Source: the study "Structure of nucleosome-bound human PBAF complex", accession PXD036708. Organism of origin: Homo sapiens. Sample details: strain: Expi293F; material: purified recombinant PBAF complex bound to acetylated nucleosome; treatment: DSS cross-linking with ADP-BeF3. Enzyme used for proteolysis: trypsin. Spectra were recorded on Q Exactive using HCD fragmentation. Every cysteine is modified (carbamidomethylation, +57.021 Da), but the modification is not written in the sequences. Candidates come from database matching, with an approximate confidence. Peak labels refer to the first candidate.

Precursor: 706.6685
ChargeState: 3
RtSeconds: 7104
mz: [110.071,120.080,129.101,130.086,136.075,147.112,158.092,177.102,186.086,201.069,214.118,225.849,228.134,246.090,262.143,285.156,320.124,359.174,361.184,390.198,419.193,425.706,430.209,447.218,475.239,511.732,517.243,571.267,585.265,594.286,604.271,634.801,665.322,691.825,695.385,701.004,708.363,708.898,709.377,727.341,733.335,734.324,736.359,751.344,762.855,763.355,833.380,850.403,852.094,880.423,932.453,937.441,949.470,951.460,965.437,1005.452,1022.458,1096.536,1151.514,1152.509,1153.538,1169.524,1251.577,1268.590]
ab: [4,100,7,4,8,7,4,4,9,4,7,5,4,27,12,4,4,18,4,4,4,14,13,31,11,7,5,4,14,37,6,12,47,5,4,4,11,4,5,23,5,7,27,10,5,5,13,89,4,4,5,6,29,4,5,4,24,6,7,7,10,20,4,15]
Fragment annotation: {"y1": 147.112, "y3": 390.198, "y4": 447.218, "y5": 594.286, "y6": 665.322, "y7": 736.359, "y8(2+)": 425.706, "y9": 949.470, "y9(2+)": 475.239, "y10": 1096.536, "y12(2+)": 634.801, "y17(2+)": 880.423, "b2": 246.090, "b3": 359.174, "b4": 430.209, "b5": 517.243, "b6": 604.271, "b7": 751.344, "b8": 850.403, "b9": 965.437, "b10": 1022.458, "b11": 1169.524, "b12": 1268.590, "y1-H2O": 129.101, "y1-NH3": 130.086, "y9-NH3": 932.453, "b7-H2O": 733.335, "b8-NH3": 833.380, "b11-H2O": 1151.514, "b11-NH3": 1152.509, "b12-NH3": 1251.577, "a9": 937.441, "internal NA-CO": 158.092, "internal NA": 186.086, "internal VN": 214.118, "internal NL": 228.134, "internal VNA": 285.156, "internal N(deam)GF": 320.124, "internal FVN": 361.184, "internal FVN(deam)G": 419.193, "Imm-F": 120.080}
Putative IDs:
1. MNLASSFVN(deam)GFVNAAFGQDK [almost certain]
Mods: deamidation on N9
Molecular formula: C94H140N24O30S
Mass error: -2.4 ppm
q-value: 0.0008
Protein: 26S proteasome non-ATPase regulatory subunit 2 (PSMD2, Q13200)
Protein positions: 370-389
Precursor neutral mass: 2116.984 Da
Residues whose order the peaks leave open: M1-N2, Q18-D19